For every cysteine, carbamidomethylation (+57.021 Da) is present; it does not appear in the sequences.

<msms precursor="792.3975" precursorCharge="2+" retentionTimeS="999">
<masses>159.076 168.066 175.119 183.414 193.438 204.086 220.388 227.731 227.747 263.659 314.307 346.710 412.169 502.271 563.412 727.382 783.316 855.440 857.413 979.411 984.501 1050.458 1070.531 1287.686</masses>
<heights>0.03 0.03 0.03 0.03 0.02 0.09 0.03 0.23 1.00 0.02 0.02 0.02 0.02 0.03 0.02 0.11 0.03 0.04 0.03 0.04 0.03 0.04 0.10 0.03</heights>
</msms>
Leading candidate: AAQSGVSQQPQAQQR (highly likely, 90%)
Elemental formula: C63H106N24O24; Precursor mass error: -0.5 ppm; Bond coverage: 5 of 14; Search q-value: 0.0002; Precursor neutral mass: 1582.780 Da; Stretches of unproven order: A1-V6, S7-Q8, P10-Q11, A12-Q14
Explained peaks: 175.119 is y1 | 502.271 is y4 | 727.382 is y6 | 855.440 is y7 | 857.413 is b9 | 1070.531 is y9

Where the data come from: Digested with trypsin. The spectra were recorded with HCD fragmentation.